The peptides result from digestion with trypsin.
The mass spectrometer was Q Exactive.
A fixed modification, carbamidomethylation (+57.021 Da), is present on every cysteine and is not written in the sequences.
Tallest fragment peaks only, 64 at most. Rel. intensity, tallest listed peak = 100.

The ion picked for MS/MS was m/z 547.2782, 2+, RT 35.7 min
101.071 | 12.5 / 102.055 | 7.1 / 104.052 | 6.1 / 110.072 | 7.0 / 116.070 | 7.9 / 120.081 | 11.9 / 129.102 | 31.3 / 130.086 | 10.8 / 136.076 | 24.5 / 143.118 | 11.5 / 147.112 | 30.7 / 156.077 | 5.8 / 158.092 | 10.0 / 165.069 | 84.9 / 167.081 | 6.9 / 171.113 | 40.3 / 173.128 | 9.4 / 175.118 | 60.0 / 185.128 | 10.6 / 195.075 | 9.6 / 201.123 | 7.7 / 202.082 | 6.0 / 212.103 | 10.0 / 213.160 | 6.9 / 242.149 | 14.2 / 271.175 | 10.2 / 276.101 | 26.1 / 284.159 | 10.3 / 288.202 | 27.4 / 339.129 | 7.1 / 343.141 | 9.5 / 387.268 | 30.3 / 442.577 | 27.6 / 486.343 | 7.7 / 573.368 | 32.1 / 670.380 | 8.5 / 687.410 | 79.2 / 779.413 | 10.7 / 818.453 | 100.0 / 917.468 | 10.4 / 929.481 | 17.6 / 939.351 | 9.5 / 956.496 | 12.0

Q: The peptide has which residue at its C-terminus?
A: R, that is, arginine.

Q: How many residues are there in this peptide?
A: 9 residues long.

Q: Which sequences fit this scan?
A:
1. M(ox)QMNSVVIR, 99%

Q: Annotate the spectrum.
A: immonium Q 101.071, immonium M 104.052, y1-NH3 158.092, y1 175.118, int NS 202.082, b2-CH4SO 212.103, int VI 213.160, y2-NH3 271.175, b2 276.101, y2 288.202, b3-CH4SO 343.141, y3 387.268, y4 486.343, y5 573.368, y6-NH3 670.380, y6 687.410, y7 818.453, y8-NH3 929.481

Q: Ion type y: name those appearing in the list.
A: y1, y2, y3, y4, y5, y6 and y7.

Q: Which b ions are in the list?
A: b2.

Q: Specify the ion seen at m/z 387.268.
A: Ion y3 is the peak at m/z 387.268: the last 3 residues (VIR), charge 1+.